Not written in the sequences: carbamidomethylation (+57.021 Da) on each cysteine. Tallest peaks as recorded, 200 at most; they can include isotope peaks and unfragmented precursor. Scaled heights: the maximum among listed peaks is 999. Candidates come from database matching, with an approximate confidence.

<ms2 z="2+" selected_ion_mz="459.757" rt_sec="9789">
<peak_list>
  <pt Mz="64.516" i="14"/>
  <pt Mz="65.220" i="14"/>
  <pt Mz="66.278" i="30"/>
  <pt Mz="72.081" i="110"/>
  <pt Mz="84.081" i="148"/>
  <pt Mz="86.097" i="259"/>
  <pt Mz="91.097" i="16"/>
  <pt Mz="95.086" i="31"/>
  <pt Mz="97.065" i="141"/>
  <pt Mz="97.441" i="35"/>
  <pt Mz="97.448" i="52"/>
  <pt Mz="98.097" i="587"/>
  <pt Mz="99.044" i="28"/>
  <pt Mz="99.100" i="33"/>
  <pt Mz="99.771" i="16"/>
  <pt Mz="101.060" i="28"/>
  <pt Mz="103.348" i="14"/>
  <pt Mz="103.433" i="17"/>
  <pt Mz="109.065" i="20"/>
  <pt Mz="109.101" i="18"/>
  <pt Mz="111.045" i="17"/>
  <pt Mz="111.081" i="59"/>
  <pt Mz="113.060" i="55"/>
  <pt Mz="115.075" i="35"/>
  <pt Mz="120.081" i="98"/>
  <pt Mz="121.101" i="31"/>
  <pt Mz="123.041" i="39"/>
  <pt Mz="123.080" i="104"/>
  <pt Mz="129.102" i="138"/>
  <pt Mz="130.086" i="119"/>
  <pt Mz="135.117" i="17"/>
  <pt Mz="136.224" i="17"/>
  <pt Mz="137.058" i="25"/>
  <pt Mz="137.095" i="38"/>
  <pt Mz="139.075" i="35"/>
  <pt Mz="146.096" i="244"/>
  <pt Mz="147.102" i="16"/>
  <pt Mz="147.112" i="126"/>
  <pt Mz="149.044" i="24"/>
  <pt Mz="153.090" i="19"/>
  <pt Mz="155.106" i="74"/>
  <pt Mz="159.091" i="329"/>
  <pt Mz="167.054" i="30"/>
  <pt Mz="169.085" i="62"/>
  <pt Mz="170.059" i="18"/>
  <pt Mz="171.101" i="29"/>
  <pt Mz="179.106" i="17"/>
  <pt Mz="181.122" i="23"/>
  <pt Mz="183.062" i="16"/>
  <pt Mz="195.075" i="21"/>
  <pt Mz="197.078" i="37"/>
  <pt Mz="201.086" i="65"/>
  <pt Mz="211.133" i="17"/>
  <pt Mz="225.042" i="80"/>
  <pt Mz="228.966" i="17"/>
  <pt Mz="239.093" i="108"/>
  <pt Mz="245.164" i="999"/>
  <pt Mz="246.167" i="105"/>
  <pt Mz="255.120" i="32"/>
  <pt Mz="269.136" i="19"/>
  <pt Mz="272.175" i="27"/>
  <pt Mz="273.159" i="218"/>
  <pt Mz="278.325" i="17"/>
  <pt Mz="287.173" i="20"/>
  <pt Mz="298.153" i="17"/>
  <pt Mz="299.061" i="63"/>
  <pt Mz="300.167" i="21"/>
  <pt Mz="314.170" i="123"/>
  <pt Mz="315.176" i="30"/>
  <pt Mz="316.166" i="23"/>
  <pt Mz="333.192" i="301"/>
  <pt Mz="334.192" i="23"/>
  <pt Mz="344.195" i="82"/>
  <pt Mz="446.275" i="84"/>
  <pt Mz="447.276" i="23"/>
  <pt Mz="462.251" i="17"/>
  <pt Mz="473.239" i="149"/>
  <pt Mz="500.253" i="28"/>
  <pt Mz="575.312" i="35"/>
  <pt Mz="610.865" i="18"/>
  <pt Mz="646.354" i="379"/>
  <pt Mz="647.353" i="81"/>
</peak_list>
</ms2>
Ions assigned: y1 at 147.112, y2 at 333.192, y3 at 446.275, y4 at 575.312, y5 at 646.354, b2 at 273.159, b3 at 344.195, b4 at 473.239, y1-H2O at 129.102, y1-NH3 at 130.086, y2-NH3 at 316.166, a1 at 146.096, a2 at 245.164, AE internal at 201.086, LW-CO internal at 272.175, LW internal at 300.167, AEL internal at 314.170, AELW internal at 500.253, imm(V) at 72.081, imm(K-NH3) at 84.081, imm(L/I) at 86.097, imm(F) at 120.081, imm(W) at 159.091, a2 isotope at 246.167, AEL internal isotope at 315.176, y2 isotope at 334.192, y3 isotope at 447.276, y5 isotope at 647.353
Best match: [+26.0157]-FVAELWK
Confidence: 0.85
Source protein: Myosin-10 (Myh10, Q61879) | Location: 614-620

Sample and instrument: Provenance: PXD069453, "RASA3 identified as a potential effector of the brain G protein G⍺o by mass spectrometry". Species: Mus musculus. Proteins were subjected to digestion with trypsin. Precursors were fragmented using HCD; instrument: Q Exactive Plus.